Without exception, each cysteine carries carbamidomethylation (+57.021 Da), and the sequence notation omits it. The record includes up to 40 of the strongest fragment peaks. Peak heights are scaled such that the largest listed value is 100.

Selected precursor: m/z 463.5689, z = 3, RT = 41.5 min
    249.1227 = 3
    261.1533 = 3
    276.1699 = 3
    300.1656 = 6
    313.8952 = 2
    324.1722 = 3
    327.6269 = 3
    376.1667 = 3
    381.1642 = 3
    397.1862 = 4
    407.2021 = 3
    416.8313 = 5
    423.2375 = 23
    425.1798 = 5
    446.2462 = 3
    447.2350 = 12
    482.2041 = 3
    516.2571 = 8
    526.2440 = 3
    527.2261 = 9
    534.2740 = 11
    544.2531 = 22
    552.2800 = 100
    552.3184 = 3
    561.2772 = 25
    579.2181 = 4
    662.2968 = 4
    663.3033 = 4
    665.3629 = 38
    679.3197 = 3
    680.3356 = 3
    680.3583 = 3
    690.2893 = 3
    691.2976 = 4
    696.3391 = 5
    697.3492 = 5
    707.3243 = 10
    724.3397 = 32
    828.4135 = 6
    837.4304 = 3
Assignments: {"y2 +TR": 276.1699, "y3 +F": 423.2375, "y4 +E": 552.2800, "y5 +I": 665.3629, "y6 +Y": 828.4135, "b3 +KGN": 300.1656, "b4 +F": 447.2350, "b5 +N": 561.2772, "b6 +Y": 724.3397, "b7 +I": 837.4304, "y4-H2O": 534.2740, "b5-NH3": 544.2531, "b6-NH3": 707.3243, "int FT": 249.1227, "int FNY": 425.1798}
Best hit: KGNFNYIEFTR
How sure: confident
Modified residues: none | Formula: C64H93N17O18 | Calculated monoisotopic mass: 1387.6884 Da | Matched intensity: 76% | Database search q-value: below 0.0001 | Precursor neutral mass: 1387.685 Da | Residues the ladder does not order: K1-N3, T10-R11

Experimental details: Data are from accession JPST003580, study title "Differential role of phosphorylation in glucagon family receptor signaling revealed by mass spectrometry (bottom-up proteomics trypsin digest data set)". The sample under study is from Homo sapiens. The sample was digested using trypsin.